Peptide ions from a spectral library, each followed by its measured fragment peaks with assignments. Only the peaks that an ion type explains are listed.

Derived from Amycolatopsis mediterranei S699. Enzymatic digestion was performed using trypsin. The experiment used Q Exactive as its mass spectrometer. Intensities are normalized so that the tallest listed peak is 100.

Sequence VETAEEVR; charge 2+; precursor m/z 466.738
72.081;100 imm V
201.123;94 a2
704.355;79 y6
229.118;41 b2
175.119;28 y1
833.397;18 y7
603.310;17 y5
102.055;15 imm E
274.186;15 y2
532.272;13 y4
84.045;11 imm E-H2O
403.229;10 y3
74.061;8 imm T
158.092;6 y1-NH3
815.390;4 y7-H2O
173.092;4 internal-TA
Certainty: 0.99

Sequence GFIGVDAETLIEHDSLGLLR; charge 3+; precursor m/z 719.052
177.102;100 a2
1039.555;86 y9
919.486;81 y17^2
910.499;72 y8
205.096;58 b2
841.436;54 y15^2
1152.628;52 y10
783.920;41 y14^2
658.423;37 y6
773.445;19 y7
1265.699;17 y11
976.023;16 y18^2
683.885;15 y12^2
1366.746;12 y12
910.976;12 y17-NH3^2
375.201;10 b4
Certainty: 0.99

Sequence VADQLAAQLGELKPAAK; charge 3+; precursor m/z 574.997
386.238;100 y4
143.118;87 a2
171.112;74 b2
813.479;70 y8
129.102;40 y1-H2O
927.572;38 y9 13C
926.561;35 y9
315.129;28 internal-ADQ
357.174;27 internal-DQL
240.133;24 internal-PAA
271.140;22 internal-AAQ
428.210;20 internal-ADQL
598.851;19 y12^2
514.334;19 y5
286.138;19 b3
1125.660;18 y11
627.409;17 y6
563.835;15 y11^2 13C
147.112;14 y1
384.225;14 internal-QLAA
563.332;12 y11^2
711.412;12 y14-NH3^2 13C
258.145;11 a3
1196.689;11 y12
130.086;11 y1-NH3
313.186;10 internal-QLA
218.149;10 y2
300.155;9 internal-LGE
710.911;9 y14-NH3^2
Certainty: 0.99